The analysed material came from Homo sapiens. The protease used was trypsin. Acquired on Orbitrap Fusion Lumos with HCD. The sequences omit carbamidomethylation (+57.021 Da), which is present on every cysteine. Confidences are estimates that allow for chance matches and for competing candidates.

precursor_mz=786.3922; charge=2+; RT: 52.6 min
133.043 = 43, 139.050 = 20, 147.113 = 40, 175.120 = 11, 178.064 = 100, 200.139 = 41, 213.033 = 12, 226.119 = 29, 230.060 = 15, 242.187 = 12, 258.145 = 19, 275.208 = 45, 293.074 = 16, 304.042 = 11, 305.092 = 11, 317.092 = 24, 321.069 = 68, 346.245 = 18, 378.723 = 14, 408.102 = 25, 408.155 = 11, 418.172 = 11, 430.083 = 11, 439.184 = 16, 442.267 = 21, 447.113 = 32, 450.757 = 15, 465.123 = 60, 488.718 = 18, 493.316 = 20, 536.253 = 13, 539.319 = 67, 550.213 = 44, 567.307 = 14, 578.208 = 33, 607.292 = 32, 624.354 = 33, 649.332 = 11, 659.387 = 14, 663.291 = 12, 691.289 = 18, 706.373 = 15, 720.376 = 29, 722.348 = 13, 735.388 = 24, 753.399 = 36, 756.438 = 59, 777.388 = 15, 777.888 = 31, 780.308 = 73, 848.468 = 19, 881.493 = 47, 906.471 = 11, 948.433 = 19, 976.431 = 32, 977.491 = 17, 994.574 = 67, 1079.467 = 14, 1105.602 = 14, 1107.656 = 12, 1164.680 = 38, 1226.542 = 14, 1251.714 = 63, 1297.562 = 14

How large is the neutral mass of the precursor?
1570.770 Da, which is the difference m/z − 1.00728 multiplied by 2.

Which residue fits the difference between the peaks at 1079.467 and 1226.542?
The match is phenylalanine (F): gap 147.075, residue mass 147.068.

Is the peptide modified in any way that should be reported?
Nope.

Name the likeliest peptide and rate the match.
CCSGILKEMFAKK
Posterior probability: 99%

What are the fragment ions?
  133.043 a1
  147.113 y1
  200.139 AK internal
  242.187 LK internal
  258.145 KE internal
  275.208 y2
  293.074 a2
  305.092 CSG internal
  321.069 b2
  346.245 y3
  408.102 b3
  447.113 b4-H2O
  465.123 b4
  493.316 y4
  536.253 KEMF internal
  550.213 a5
  578.208 b5
  624.354 y5
  691.289 b6
  706.373 y12(2+)
  735.388 y6-H2O
  753.399 y6
  777.388 precursor-H2O(2+)
  777.888 precursor-NH3(2+)
  881.493 y7
  948.433 b8
  994.574 y8
  1079.467 b9
  1107.656 y9
  1164.680 y10
  1226.542 b10
  1251.714 y11
  1297.562 b11

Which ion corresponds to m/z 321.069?
The ion b2 accounts for m/z 321.069: the first 2 residues (CC), charge 1+.

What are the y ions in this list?
y1, y2, y3, y4, y5, y6, y7, y8, y9, y10, y11 and y12.